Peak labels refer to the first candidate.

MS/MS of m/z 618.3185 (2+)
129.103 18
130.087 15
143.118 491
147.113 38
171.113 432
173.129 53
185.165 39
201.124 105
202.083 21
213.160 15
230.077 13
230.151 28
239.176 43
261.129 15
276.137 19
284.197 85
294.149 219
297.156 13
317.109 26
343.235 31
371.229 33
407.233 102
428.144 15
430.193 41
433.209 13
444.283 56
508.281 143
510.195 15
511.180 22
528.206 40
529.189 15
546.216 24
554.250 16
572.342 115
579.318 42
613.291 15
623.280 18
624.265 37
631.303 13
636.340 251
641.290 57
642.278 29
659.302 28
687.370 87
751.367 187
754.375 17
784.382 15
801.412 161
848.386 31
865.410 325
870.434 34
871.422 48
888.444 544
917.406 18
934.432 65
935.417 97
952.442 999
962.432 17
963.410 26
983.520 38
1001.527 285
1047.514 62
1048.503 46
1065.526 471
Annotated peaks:
mz,ion
147.113,y1
294.149,y2
407.233,y3
508.281,y4
579.318,y5
636.340,y6
751.367,y7
865.410,y8
433.209,y8 2+
952.442,y9
1065.526,y10
171.113,b2
284.197,b3
371.229,b4
129.103,y1-H2O
130.087,y1-NH3
230.151,y2-CH4SO
276.137,y2-H2O
444.283,y4-CH4SO
572.342,y6-CH4SO
687.370,y7-CH4SO
801.412,y8-CH4SO
848.386,y8-NH3
888.444,y9-CH4SO
934.432,y9-H2O
935.417,y9-NH3
1001.527,y10-CH4SO
1047.514,y10-H2O
1048.503,y10-NH3
143.118,a2
343.235,a4
173.129,internal IS-CO
185.165,internal VI-CO
201.124,internal IS
202.083,internal SN
213.160,internal VI
230.077,internal ND
261.129,internal IM[+15.9949]
317.109,internal SND
430.193,internal ISND
Best candidate: AVISNDGATIM[+15.9949]K
P(correct): 0.99
PTMs: oxidation on M11; Formula: C51H90N14O19S; Theoretical neutral mass: 1234.6227 Da; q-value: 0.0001; Observed mass: 1234.622 Da; Stretches of unproven order: A1-V2

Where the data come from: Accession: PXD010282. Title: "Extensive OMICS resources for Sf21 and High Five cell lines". Species in the dataset: Spodoptera frugiperda and Trichoplusia ni. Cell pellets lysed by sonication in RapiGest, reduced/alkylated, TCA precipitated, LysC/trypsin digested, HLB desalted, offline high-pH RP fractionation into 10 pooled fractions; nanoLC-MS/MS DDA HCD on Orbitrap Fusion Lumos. Experimental condition: strain: High Five; material: cells; extract: tryptic peptides, high pH reversed-phase prefractionated; method: MaxQuant Andromeda peak list, HCD FTMS. The peptides result from digestion with trypsin. Multiply charged fragments may be listed at their singly charged m/z, since the data were charge-deconvoluted.